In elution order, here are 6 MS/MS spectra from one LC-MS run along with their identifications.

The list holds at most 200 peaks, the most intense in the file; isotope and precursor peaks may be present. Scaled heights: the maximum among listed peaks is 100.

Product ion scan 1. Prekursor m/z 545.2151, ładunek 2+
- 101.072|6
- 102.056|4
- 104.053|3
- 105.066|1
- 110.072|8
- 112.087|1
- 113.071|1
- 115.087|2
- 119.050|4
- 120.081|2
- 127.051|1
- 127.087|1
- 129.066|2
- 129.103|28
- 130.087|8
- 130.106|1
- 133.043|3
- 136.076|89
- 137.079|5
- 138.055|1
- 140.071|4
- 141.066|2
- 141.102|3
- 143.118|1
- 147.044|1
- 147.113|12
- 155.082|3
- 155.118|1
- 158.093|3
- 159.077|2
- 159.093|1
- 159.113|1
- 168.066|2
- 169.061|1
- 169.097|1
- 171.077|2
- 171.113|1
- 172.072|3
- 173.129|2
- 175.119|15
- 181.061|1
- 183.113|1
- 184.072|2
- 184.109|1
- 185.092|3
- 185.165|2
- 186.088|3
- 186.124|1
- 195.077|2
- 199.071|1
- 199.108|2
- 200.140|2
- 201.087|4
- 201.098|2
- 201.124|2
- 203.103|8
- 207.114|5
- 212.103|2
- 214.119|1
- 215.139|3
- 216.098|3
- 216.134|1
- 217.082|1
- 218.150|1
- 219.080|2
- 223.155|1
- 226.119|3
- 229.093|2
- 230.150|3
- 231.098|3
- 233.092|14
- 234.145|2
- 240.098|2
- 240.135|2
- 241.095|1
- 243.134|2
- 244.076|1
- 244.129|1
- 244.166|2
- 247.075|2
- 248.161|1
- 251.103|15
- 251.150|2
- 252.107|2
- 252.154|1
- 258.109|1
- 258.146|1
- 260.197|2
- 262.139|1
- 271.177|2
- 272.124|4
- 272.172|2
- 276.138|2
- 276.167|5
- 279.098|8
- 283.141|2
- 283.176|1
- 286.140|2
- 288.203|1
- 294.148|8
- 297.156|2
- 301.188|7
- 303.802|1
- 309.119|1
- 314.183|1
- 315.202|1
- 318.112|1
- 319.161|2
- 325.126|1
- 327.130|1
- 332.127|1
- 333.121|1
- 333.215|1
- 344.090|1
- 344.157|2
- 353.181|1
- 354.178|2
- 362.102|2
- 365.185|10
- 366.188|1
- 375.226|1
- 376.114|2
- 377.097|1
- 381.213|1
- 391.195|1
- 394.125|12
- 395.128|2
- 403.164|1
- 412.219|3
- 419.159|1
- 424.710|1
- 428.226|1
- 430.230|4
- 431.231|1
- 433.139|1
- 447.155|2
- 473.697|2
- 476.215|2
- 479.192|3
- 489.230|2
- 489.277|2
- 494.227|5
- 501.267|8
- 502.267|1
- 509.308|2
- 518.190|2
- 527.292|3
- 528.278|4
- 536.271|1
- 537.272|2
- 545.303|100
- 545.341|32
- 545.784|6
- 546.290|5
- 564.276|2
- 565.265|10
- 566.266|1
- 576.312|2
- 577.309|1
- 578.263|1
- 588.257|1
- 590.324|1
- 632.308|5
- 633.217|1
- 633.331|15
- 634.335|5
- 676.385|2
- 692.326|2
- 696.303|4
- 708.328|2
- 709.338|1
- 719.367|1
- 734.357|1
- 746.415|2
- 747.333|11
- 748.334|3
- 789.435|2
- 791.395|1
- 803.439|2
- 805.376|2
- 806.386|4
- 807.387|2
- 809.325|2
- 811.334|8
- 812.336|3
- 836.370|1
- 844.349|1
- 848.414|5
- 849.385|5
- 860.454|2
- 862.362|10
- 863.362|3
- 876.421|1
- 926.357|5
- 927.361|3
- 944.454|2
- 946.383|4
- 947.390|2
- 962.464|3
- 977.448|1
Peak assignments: 102.06: E immonium; 104.05: M immonium; 129.10: y1-H2O; 130.09: y1-NH3; 130.11: y1-H2O isotope; 136.08: Y immonium; 137.08: Y immonium isotope; 147.11: y1; 230.15: y2-CH4SO; 251.10: a2; 252.11: a2 isotope; 272.12: internal AEA; 276.14: y2-H2O; 279.10: b2; 294.15: y2; 301.19: y3-CH4SO; 318.11: internal DMA; 332.13: internal MAE; 362.10: internal DDM; 365.19: y3; 366.19: y3 isotope; 376.11: b3-H2O; 394.13: b3; 395.13: b3 isotope; 403.16: internal MAEA; 419.16: internal AEAM[Oxidation]; 430.23: y4-CH4SO; 431.23: y4-CH4SO isotope; 433.14: internal DDMA; 447.16: internal DMAE; 476.22: y4-H2O; 494.23: y4; 501.27: y5-CH4SO; 502.27: y5-CH4SO isotope; 565.27: y5; 566.27: y5 isotope; 632.31: y6-CH4SO; 696.30: y6; 747.33: y7-CH4SO; 748.33: y7-CH4SO isotope; 811.33: y7; 812.34: y7 isotope; 862.36: y8-CH4SO; 863.36: y8-CH4SO isotope; 926.36: y8; 927.36: y8 isotope
Call: YDDMAEAM[Oxidation]K, probability 99%
PTMs: oxidation on M8
Elemental formula: C44H68N10O18S2
Explained intensity: 41%
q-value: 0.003

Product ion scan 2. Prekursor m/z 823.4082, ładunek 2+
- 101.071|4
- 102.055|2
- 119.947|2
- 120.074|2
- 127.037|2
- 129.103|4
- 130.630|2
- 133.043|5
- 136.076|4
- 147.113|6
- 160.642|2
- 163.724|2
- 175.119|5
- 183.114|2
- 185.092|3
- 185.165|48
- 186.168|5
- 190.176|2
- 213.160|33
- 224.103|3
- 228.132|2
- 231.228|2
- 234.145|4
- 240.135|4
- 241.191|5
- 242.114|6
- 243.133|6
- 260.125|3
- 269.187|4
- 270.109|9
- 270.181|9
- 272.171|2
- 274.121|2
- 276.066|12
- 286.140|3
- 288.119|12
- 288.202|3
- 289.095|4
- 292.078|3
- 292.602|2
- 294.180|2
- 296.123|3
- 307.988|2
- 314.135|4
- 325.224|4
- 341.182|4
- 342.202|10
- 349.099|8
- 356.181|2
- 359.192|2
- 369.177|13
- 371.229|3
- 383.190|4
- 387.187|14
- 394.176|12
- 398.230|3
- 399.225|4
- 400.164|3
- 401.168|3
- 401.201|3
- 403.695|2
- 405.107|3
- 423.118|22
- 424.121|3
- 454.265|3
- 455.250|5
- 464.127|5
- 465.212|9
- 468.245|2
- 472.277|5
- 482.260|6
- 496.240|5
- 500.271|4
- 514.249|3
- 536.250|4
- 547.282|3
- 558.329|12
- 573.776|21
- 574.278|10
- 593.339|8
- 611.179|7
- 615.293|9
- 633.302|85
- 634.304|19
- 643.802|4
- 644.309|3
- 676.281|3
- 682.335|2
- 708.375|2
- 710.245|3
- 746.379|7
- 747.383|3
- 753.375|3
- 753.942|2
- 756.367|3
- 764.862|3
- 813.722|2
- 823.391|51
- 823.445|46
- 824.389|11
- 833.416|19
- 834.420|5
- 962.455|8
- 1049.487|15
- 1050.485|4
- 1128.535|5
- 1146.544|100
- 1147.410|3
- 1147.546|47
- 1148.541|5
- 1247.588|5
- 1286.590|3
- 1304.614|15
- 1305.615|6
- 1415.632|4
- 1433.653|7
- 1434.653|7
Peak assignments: 102.06: E immonium; 129.10: y1-H2O; 133.04: C(cam) immonium; 147.11: y1; 185.09: internal PS; 185.17: a2; 186.17: a2 isotope; 213.16: b2; 234.15: y2; 240.14: internal PAA; 243.13: internal IE; 270.11: internal EGT-H2O; 286.14: internal TPS; 288.12: internal EGT; 296.12: internal PSE-H2O; 314.14: internal PSE; 342.20: b3; 371.23: a4; 394.18: y3; 399.23: b4; 400.16: internal PAAC[Carbamidomethyl]; 401.17: internal PSES; 401.20: internal IEGT; 465.21: y4; 472.28: a5; 482.26: b5-H2O; 500.27: b5; 514.25: internal PSESL; 536.25: y5; 573.78: y11²⁺; 574.28: y11²⁺ isotope; 615.29: y6-H2O; 633.30: y6; 634.30: y6 isotope; 643.80: y13-H2O²⁺; 644.31: y13-H2O²⁺ isotope; 746.38: y7; 747.38: y7 isotope; 764.86: y15-H2O²⁺; 833.42: y8; 834.42: y8 isotope; 962.46: y9; 1049.49: y10; 1050.49: y10 isotope; 1128.54: y11-H2O; 1146.54: y11; 1147.55: y11 isotope; 1148.54: y11 2nd isotope; 1247.59: y12; 1286.59: y13-H2O; 1304.61: y13; 1305.62: y13 isotope; 1415.63: y14-H2O; 1433.65: y14; 1434.65: y14 isotope
Call: VIEGTPSESLPAAC[Carbamidomethyl]SK, probability 99%
PTMs: carbamidomethylation on C14
Elemental formula: C69H116N18O26S
Explained intensity: 64%
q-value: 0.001

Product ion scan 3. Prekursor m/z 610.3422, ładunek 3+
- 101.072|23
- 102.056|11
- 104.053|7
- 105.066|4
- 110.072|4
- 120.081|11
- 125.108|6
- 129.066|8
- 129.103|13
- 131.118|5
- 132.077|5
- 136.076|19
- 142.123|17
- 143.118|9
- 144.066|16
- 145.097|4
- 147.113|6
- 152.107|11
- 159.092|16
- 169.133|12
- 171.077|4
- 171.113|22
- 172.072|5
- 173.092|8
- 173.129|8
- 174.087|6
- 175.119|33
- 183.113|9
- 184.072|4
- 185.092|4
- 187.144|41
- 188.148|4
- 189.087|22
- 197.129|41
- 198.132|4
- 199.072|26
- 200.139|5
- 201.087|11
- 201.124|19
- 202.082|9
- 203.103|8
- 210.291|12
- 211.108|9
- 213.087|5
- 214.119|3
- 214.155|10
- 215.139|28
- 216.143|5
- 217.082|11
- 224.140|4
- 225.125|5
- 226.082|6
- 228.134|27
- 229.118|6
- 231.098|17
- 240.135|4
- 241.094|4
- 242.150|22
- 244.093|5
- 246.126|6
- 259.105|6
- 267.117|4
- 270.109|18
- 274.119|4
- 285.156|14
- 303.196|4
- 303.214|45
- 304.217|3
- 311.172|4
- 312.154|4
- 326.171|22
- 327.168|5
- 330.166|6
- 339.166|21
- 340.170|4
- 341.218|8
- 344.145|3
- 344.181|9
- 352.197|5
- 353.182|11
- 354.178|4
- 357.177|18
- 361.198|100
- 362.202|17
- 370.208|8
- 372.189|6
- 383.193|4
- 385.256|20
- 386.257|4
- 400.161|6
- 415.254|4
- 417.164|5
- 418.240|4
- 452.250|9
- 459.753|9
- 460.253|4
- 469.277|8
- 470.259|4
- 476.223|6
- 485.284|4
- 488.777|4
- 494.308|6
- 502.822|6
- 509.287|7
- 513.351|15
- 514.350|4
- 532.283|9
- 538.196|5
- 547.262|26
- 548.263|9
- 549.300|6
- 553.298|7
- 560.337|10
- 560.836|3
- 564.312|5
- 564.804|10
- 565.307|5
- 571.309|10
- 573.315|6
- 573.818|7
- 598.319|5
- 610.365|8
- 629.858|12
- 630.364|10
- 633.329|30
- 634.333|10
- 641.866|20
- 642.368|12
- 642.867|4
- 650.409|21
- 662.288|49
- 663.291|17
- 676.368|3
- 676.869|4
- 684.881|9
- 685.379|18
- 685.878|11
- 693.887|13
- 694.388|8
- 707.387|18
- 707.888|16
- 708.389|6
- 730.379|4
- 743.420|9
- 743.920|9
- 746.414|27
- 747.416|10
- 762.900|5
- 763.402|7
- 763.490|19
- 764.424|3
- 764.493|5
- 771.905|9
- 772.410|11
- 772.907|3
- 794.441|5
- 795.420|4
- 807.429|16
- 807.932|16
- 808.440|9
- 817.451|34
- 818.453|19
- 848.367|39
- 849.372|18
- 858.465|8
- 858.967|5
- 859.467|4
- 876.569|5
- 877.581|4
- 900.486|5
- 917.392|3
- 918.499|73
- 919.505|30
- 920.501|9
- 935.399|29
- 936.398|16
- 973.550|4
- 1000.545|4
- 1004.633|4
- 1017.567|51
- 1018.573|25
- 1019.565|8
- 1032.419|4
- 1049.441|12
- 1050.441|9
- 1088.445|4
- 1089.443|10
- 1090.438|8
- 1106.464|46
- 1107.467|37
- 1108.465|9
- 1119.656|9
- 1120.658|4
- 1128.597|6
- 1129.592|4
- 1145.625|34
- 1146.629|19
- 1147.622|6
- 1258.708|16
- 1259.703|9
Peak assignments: 101.07: Q immonium; 102.06: E immonium; 175.12: y1; 187.14: a2; 188.15: a2 isotope; 197.13: b2-H2O; 198.13: b2-H2O isotope; 215.14: b2; 216.14: b2 isotope; 303.21: y2; 304.22: y2 isotope; 312.15: internal TEV-H2O; 326.17: b3-H2O; 330.17: internal TEV; 339.17: internal EVQ-H2O; 340.17: internal EVQ-H2O isotope; 341.22: internal VQL; 344.18: b3; 357.18: internal EVQ; 370.21: internal QLQ; 418.24: y3; 459.75: y8²⁺; 460.25: y8²⁺ isotope; 469.28: internal VQLQ; 470.26: internal EVQL; 509.29: y9²⁺; 532.28: y4; 553.30: b5-H2O; 564.31: y10-H2O²⁺; 564.80: y10-NH3²⁺; 565.31: y10-NH3²⁺ isotope; 571.31: b5; 573.32: y10²⁺; 573.82: y10²⁺ isotope; 629.86: y11²⁺; 630.36: y11²⁺ isotope; 633.33: y5; 634.33: y5 isotope; 684.88: y12-H2O²⁺; 685.38: y12-NH3²⁺; 685.88: y12-NH3²⁺ isotope; 693.89: y12²⁺; 694.39: y12²⁺ isotope; 743.42: y13²⁺; 743.92: y13²⁺ isotope; 746.41: y6; 747.42: y6 isotope; 794.44: b7-H2O; 795.42: b7-NH3; 817.45: y7; 818.45: y7 isotope; 858.47: y15²⁺; 858.97: y15²⁺ isotope; 859.47: y15²⁺ 2nd isotope; 900.49: y8-H2O; 918.50: y8; 919.51: y8 isotope; 920.50: y8 2nd isotope; 1000.55: y9-NH3; 1017.57: y9; 1018.57: y9 isotope; 1128.60: y10-NH3; 1129.59: y10-NH3 isotope; 1145.63: y10; 1146.63: y10 isotope; 1258.71: y11; 1259.70: y11 isotope
Call: LTEVQLQVTALTNDKR, probability 99%
PTMs: none
Elemental formula: C78H137N23O27
Explained intensity: 40%
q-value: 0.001

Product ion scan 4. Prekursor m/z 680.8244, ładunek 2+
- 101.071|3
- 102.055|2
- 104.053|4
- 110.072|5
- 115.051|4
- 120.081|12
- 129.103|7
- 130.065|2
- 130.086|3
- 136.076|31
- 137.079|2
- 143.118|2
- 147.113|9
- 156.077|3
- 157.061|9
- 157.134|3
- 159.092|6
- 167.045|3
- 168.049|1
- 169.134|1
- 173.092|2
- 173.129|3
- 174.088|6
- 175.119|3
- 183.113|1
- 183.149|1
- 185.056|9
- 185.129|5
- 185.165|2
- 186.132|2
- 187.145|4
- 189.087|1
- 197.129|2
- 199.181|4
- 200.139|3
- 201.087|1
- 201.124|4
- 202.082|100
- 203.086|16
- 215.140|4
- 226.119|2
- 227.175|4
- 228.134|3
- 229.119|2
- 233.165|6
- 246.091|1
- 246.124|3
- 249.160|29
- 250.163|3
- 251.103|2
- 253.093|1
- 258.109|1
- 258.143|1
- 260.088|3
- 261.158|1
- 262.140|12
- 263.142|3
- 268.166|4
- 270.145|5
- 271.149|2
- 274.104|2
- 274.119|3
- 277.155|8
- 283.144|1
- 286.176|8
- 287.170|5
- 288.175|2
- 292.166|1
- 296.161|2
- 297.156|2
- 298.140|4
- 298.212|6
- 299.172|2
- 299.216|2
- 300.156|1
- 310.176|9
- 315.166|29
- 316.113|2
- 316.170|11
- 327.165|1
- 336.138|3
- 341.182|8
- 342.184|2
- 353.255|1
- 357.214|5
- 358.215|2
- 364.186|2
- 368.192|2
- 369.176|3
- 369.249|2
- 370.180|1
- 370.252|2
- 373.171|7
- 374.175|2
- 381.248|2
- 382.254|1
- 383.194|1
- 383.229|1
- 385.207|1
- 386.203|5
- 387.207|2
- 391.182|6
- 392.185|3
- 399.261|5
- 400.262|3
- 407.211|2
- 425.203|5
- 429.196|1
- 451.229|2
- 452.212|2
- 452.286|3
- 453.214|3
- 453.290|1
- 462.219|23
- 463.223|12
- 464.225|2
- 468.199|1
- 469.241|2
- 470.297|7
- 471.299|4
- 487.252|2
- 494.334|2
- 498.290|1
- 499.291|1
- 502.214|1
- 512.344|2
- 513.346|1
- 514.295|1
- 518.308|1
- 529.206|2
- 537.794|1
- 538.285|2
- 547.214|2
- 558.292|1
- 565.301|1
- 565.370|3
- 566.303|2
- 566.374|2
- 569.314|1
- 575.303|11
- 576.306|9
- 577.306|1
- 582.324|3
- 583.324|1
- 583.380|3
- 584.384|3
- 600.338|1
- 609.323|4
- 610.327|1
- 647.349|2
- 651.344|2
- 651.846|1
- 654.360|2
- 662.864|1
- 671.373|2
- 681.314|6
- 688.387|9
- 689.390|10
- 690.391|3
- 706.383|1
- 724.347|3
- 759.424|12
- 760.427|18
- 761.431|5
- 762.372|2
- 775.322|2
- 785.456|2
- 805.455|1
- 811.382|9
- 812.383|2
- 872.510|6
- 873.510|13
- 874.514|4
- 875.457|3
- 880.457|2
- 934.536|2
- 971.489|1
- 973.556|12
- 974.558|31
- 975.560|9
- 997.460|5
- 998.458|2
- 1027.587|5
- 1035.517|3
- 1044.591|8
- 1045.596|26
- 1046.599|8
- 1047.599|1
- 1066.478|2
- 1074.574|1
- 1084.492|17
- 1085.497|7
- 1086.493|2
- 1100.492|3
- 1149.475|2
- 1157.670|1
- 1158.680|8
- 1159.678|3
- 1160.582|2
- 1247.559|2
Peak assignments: 129.10: y1-H2O; 130.09: y1-NH3; 136.08: Y immonium; 137.08: Y immonium isotope; 147.11: y1; 159.09: W immonium; 249.16: a2; 250.16: a2 isotope; 277.16: b2; 292.17: y2-H2O; 296.16: y5-H2O²⁺; 310.18: y2; 364.19: b3; 425.20: y3; 538.29: y4; 609.32: y5; 610.33: y5 isotope; 724.35: y6; 811.38: y7; 812.38: y7 isotope; 997.46: y8; 998.46: y8 isotope; 1066.48: y9-H2O; 1084.49: y9; 1085.50: y9 isotope; 1086.49: y9 2nd isotope; 1247.56: y10
Call: LYSWSDALDYK, probability 99%
PTMs: none
Elemental formula: C64H89N13O20
Explained intensity: 18%
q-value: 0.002

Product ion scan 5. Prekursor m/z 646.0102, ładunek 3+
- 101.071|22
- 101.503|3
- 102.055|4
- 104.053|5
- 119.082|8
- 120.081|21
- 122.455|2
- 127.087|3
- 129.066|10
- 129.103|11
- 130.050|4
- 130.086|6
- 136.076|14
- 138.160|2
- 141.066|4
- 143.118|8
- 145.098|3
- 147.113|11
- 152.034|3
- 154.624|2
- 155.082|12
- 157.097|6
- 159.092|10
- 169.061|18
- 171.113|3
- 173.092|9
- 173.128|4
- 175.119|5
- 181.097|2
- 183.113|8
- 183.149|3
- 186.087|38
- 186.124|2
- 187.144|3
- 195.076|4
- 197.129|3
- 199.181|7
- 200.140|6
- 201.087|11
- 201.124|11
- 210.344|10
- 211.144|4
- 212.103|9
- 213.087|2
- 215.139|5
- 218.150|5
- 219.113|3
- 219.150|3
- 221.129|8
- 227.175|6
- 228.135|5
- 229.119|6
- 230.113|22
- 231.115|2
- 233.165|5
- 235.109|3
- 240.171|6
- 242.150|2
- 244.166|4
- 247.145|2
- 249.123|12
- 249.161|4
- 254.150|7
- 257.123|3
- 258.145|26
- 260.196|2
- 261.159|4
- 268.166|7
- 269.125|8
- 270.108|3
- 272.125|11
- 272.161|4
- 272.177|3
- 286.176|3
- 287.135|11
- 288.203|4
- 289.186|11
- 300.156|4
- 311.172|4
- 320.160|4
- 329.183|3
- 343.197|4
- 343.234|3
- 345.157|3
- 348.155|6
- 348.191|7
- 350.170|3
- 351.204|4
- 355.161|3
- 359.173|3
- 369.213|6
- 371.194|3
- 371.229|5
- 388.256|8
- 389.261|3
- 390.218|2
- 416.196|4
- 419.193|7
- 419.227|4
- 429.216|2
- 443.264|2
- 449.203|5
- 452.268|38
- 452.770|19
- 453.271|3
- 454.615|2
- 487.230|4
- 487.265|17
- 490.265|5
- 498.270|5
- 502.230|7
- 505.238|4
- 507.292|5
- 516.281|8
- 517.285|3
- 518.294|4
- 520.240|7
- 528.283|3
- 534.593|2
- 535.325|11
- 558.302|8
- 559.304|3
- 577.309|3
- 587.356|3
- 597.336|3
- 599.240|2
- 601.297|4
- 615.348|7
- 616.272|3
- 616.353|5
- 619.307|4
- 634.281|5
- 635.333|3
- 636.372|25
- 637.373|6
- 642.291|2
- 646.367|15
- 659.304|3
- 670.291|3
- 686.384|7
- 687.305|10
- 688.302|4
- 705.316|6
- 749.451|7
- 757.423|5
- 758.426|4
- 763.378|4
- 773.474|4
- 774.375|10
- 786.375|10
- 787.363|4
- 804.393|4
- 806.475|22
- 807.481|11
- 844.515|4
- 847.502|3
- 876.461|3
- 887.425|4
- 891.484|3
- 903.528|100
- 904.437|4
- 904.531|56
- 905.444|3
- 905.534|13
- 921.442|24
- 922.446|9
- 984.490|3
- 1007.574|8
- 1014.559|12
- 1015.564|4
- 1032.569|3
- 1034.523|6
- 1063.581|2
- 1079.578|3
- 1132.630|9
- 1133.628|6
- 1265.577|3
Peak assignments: 101.07: Q immonium; 102.06: E immonium; 120.08: F immonium; 127.09: internal PG-CO; 129.10: y1-H2O; 130.09: y1-NH3; 143.12: internal AV-CO; 145.10: y3²⁺; 147.11: y1; 155.08: internal PG; 169.06: b2-NH3; 171.11: internal AV; 173.09: internal AE-CO; 186.09: b2; 187.14: internal IT-CO; 197.13: internal IT-H2O; 200.14: y2-H2O; 201.09: internal AE; 201.12: y2-NH3; 212.10: internal QT-H2O; 215.14: internal IT; 218.15: y2; 219.11: internal FA; 219.15: internal FV-CO; 221.13: internal TF-CO; 230.11: internal QT; 231.12: internal TF-H2O; 242.15: internal VAA; 247.15: internal FV; 249.12: internal TF; 268.17: y5²⁺; 269.13: b3-H2O; 270.11: b3-NH3; 272.13: internal AEA; 272.16: y3-NH3; 287.14: b3; 289.19: y3; 300.16: internal EAV; 311.17: internal VTQ-H2O; 320.16: internal TFA; 329.18: internal VTQ; 348.16: internal FAE; 348.19: internal TFV; 369.21: internal PGIT; 371.19: internal AEAV; 371.23: y4-NH3; 388.26: y4; 389.26: y4 isotope; 416.20: b4-H2O; 419.19: internal FAEA; 419.23: internal GITF; 443.26: y9-H2O²⁺; 449.20: internal TFAE; 452.27: y9²⁺; 452.77: y9²⁺ isotope; 453.27: y9²⁺ 2nd isotope; 487.23: b5-H2O; 505.24: b5; 507.29: y10-H2O²⁺; 516.28: internal PGITF; 517.29: internal PGITF isotope; 518.29: y5-NH3; 535.33: y5; 558.30: y11-NH3²⁺; 615.35: internal PGITFV; 616.27: b6-H2O; 616.35: internal PGITFV isotope; 634.28: b6; 636.37: y6; 637.37: y6 isotope; 687.31: b7-H2O; 688.30: b7-H2O isotope; 705.32: b7; 749.45: y7; 786.38: b8-H2O; 787.36: b8-NH3; 804.39: b8; 806.48: y8; 807.48: y8 isotope; 887.43: b9-H2O; 903.53: y9; 904.53: y9 isotope; 905.53: y9 2nd isotope; 1014.56: y10-NH3; 1015.56: y10-NH3 isotope; 1132.63: y11; 1133.63: y11 isotope
Call: GQTFAEAVTQPGITFVAAK, probability 99%
PTMs: none
Elemental formula: C88H138N22O27
Explained intensity: 65%
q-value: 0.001

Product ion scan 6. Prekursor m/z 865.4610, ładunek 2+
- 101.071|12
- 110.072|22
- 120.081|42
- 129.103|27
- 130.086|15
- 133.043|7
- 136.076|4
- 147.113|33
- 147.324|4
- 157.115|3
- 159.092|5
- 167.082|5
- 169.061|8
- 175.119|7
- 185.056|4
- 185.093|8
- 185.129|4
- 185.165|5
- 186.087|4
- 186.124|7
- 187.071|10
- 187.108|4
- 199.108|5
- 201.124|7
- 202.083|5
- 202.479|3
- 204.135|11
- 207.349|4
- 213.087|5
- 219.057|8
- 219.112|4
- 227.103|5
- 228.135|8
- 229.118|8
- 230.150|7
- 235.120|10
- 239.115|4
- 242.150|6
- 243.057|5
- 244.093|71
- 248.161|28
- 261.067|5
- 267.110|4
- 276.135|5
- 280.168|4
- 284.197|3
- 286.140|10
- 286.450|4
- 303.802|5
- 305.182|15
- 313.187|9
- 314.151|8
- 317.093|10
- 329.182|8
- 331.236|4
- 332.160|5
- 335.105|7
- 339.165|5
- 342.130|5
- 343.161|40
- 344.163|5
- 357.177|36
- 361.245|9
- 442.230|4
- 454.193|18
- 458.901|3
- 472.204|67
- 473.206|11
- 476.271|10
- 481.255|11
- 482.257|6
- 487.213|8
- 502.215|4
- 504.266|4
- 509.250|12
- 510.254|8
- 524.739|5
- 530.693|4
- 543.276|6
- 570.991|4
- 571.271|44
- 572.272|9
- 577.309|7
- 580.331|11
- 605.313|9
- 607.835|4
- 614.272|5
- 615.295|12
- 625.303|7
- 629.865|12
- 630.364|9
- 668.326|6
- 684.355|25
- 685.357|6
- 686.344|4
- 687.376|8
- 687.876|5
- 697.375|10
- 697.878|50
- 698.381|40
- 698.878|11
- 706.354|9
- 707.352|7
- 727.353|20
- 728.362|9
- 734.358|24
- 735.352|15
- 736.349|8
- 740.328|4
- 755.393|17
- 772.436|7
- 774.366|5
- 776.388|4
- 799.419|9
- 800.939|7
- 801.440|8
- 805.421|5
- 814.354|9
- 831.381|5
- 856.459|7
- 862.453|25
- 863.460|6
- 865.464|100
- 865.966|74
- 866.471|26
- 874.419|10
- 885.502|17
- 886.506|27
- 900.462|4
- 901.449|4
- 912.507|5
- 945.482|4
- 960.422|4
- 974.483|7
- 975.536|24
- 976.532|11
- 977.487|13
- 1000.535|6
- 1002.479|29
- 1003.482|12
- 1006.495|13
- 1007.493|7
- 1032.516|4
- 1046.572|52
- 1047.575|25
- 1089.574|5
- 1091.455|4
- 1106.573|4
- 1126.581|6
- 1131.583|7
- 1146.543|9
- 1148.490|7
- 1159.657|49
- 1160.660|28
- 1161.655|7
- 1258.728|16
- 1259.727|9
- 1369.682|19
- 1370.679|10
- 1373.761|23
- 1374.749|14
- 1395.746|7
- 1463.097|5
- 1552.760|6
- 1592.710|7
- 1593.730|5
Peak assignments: 129.10: y1-H2O; 130.09: y1-NH3; 147.11: y1; 169.06: b2-H2O; 185.13: internal LA; 187.07: b2; 201.12: internal LD-CO; 228.14: internal GGL; 229.12: internal LD; 230.15: y2-H2O; 244.09: b3; 248.16: y2; 284.20: internal VLA; 286.14: internal GLD; 329.18: a4; 339.17: b4-H2O; 343.16: internal GGLD; 344.16: internal GGLD isotope; 357.18: b4; 361.25: y3; 454.19: b5-H2O; 472.20: b5; 473.21: b5 isotope; 476.27: y4; 502.22: internal KEED; 543.28: a6; 571.27: b6; 572.27: b6 isotope; 580.33: y10²⁺; 605.31: y5; 629.87: y11²⁺; 630.36: y11²⁺ isotope; 684.36: b7; 685.36: b7 isotope; 687.38: y12²⁺; 687.88: y12²⁺ isotope; 734.36: y6; 755.39: b8; 772.44: y14²⁺; 800.94: y15²⁺; 801.44: y15²⁺ isotope; 856.46: precursor-H2O²⁺; 862.45: y7; 863.46: y7 isotope; 865.46: precursor²⁺; 865.97: precursor²⁺ isotope; 866.47: precursor²⁺ 2nd isotope; 975.54: y8; 976.53: y8 isotope; 1046.57: y9; 1047.58: y9 isotope; 1159.66: y10; 1160.66: y10 isotope; 1161.66: y10 2nd isotope; 1258.73: y11; 1259.73: y11 isotope; 1369.68: b13; 1370.68: b13 isotope; 1373.76: y12
Call: [Acetyl]-SGGLDVLALKEEDITK, probability 99%
PTMs: acetylation on the N-terminus
Elemental formula: C75H128N18O28
Explained intensity: 57%
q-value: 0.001

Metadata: The peptides result from digestion with trypsin. Source instrument: Q Exactive HF.